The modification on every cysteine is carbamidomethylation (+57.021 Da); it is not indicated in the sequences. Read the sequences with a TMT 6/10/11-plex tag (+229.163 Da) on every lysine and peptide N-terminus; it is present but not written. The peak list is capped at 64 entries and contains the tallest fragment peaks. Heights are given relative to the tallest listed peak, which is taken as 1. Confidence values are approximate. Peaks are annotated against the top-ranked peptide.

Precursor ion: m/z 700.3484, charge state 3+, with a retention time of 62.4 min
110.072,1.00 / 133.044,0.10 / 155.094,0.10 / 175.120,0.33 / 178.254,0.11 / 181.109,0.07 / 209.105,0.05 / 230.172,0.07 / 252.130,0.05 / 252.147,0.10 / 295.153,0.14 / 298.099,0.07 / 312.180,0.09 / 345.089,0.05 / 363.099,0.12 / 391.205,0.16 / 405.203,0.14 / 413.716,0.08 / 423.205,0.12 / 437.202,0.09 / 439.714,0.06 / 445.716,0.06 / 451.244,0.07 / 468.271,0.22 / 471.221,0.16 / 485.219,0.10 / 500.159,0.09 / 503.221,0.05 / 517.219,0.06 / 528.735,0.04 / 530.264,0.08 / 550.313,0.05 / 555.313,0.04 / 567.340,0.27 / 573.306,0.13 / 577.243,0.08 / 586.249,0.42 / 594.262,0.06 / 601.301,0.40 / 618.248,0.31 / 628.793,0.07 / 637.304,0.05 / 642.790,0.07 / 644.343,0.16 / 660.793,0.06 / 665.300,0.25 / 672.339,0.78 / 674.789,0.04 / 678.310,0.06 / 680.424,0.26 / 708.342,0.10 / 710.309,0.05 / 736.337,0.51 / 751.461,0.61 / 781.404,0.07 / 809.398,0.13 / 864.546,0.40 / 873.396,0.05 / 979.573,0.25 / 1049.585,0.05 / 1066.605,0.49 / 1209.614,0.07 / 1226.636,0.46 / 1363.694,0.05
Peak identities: immonium H (110.07); immonium C(cam) (133.04); y1 (175.12); internal AH-CO (181.11); internal AH (209.11); intact tag (230.17); y2-NH3 (295.15); internal HC (298.10); y2 (312.18); internal CSD-H2O (345.09); internal CSD (363.10); b6++ (437.20); y4-NH3 (451.24); y4 (468.27); internal HCSD (500.16); b7++ (517.22); b3-CH4SO (530.26); y5-NH3 (550.31); y5 (567.34); b3 (594.26); b4-CH4SO (601.30); b9++ (618.25); a4 (637.30); b4 (665.30); b5-CH4SO (672.34); b10++ (674.79); y6 (680.42); a5 (708.34); b11++ (710.31); b5 (736.34); y7 (751.46); b6-CH4SO (809.40); y8 (864.55); b6 (873.40); y9 (979.57); y10-NH3 (1049.59); y10 (1066.61); y11-NH3 (1209.61); y11 (1226.64); y12 (1363.69)
Best match: M[+15.9949]CGAAHCSDIAIVGVHR (99%)
Formula: C83[13C]4H144N27[15N]O26S3
Monoisotopic mass: 2098.0073 Da
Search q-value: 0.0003
Organism: Desulfitobacterium hafniense
Neutral mass: 2098.023 Da
Peptide ends: one end was not made by the enzyme
Stretches of unproven order: M1-G3, G14-V15

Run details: The sample was sourced from Desulfitobacterium hafniense DCB-2. Sample conditions: strain: DCB-2; material: cells; extract: OFF-Gel peptide fraction; fraction: 10. The digesting enzyme was trypsin. Acquisition: HCD on Orbitrap Fusion Lumos.